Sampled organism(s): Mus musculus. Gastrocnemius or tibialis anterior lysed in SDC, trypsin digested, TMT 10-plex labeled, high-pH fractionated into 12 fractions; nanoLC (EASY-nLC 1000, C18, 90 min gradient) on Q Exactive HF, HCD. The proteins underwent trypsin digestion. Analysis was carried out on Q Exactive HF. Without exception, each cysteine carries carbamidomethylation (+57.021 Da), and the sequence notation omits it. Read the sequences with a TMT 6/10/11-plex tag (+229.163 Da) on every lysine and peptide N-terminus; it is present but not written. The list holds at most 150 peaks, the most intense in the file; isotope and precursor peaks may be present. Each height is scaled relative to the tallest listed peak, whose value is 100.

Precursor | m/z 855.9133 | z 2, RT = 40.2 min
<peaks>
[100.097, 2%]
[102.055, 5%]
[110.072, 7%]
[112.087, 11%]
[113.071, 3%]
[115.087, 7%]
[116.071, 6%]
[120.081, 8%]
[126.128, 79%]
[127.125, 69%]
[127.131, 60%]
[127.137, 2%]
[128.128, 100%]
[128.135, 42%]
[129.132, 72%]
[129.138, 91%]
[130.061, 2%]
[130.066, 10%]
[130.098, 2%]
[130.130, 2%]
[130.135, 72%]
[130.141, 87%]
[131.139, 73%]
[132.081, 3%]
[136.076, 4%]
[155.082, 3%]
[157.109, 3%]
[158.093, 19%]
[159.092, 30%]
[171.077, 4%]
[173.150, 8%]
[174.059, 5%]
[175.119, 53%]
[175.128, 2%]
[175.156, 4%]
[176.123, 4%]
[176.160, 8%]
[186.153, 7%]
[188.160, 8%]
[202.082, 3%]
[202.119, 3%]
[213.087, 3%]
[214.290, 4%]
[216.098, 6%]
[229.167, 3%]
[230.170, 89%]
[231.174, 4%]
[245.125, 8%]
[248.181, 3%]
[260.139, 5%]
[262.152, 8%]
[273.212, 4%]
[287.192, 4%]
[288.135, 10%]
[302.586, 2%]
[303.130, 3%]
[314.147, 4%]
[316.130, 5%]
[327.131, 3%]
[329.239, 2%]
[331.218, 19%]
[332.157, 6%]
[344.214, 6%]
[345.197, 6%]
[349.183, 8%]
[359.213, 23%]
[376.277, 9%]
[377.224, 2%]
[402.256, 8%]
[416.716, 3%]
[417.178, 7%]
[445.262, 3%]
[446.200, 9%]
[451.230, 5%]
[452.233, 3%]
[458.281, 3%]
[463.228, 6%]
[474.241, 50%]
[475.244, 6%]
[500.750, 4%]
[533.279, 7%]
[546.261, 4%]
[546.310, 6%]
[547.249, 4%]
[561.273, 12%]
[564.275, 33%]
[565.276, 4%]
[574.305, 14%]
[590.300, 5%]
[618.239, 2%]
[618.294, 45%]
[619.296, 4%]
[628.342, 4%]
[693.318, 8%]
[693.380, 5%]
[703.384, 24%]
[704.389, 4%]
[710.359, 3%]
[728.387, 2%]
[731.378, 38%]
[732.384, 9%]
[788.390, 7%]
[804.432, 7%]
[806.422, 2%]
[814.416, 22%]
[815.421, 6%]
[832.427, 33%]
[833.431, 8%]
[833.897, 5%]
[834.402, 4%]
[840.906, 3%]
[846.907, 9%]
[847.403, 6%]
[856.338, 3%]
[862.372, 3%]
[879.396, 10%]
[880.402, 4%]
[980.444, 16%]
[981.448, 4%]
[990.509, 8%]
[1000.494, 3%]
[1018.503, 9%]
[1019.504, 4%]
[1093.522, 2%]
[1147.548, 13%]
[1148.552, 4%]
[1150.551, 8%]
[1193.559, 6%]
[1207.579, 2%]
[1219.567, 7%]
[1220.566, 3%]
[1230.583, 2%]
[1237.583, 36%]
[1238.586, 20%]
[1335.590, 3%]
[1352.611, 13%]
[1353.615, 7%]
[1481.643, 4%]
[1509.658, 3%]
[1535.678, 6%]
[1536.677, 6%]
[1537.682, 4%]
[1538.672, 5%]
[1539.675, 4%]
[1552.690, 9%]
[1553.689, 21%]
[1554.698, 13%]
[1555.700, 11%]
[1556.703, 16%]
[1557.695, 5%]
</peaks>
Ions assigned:
102.055: immonium E
112.087: immonium R-NH3
126.128: tag reporter
127.125: tag reporter
127.131: tag reporter
127.137: tag reporter
128.128: tag reporter
128.135: tag reporter
129.132: tag reporter
129.138: tag reporter
130.130: tag reporter
130.135: tag reporter
130.141: tag reporter
131.139: tag reporter
157.109: y1-H2O
158.093: y1-NH3
159.092: immonium W
175.119: y1
176.123: y1 isotope
202.082: int. NS
216.098: int. TN
230.170: whole tag
231.174: whole tag isotope
245.125: y2-NH3
260.139: int. TW-CO
262.152: y2
288.135: int. TW
303.130: int. TNS
316.130: int. WE
331.218: a1
332.157: y3-NH3
349.183: y3
359.213: b1
417.178: int. TWE
446.200: y4-NH3
463.228: y4
474.241: b2
475.244: b2 isotope
533.279: a3
546.261: y5-H2O
547.249: y5-NH3
561.273: b3
564.275: y5
565.276: y5 isotope
590.300: a4
618.294: b4
619.296: b4 isotope
693.318: y6
703.384: a5
704.389: a5 isotope
731.378: b5
732.384: b5 isotope
804.432: a6
814.416: b6-H2O
815.421: b6-H2O isotope
832.427: b6
833.431: b6 isotope
846.907: prec-H2O²⁺
847.403: prec-H2O²⁺ isotope
862.372: y7-NH3
879.396: y7
880.402: y7 isotope
980.444: y8
981.448: y8 isotope
990.509: a7
1000.494: b7-H2O
1018.503: b7
1019.504: b7 isotope
1093.522: y9
1147.548: b8
1148.552: b8 isotope
1150.551: y10
1219.567: y11-H2O
1220.566: y11-H2O isotope
1230.583: b9-H2O
1237.583: y11
1238.586: y11 isotope
1335.590: y12-NH3
1352.611: y12
1353.615: y12 isotope
Matches: {"EDSGITWETNSSR": "confident, 99%"}
Modifications: only the fixed ones
Error: +3.6 ppm
Intensity explained: 82%
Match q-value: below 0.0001
Stretches of unproven order: none